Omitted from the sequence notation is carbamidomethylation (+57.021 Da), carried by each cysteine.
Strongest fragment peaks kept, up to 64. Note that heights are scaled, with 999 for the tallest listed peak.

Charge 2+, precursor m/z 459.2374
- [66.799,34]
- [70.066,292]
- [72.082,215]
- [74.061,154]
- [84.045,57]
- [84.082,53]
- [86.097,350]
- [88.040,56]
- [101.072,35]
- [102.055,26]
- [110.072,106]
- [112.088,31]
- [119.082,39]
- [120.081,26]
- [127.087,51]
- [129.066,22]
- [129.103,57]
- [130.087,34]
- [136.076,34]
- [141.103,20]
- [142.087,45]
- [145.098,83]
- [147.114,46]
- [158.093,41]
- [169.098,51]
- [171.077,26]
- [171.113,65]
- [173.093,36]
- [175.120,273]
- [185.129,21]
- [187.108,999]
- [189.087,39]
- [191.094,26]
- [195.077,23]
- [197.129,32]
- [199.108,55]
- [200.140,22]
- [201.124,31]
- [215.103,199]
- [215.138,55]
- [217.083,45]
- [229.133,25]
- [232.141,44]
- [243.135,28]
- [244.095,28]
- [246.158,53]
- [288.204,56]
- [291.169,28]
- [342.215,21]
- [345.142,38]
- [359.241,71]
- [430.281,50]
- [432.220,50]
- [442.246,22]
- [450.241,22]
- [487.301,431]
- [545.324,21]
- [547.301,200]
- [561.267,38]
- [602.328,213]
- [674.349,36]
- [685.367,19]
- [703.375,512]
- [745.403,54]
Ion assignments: 72.082 = imm. V | 74.061 = imm. T | 86.097 = imm. L/I | 88.040 = a(1) | 101.072 = int(GA-28) | 112.088 = imm. R-17 | 129.066 = int(GA) | 158.093 = y(1)-17 | 175.120 = y(1) | 185.129 = int(AL) | 187.108 = a(2) | 189.087 = int(TD-28) | 201.124 = int(VT) | 215.103 = b(2) | 217.083 = int(TD) | 229.133 = y(2)-17 | 244.095 = int(DGA) | 246.158 = y(2) | 342.215 = y(3)-17 | 345.142 = int(TDGA) | 359.241 = y(3) | 430.281 = y(4) | 487.301 = y(5) | 602.328 = y(6) | 685.367 = y(7)-18 | 703.375 = y(7)
Match: DVTDGALAR [99%]
Monoisotopic mass: 916.4614 Da; Error: -1.3 ppm; Cleavages seen: 7 of 8; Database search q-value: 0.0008; Taxon: Streptomyces rimosus; Order not fixed by the main ion series: D1-V2

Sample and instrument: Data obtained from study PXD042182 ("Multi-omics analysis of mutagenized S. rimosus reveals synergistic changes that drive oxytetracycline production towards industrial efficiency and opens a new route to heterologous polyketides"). The sample is from Streptomyces rimosus subsp. rimosus. The sample: material: cells. Cleaved with trypsin. Source instrument: Q Exactive HF. The peak lists were processed by MaxQuant, which moves fragments of known charge to their 1+ m/z.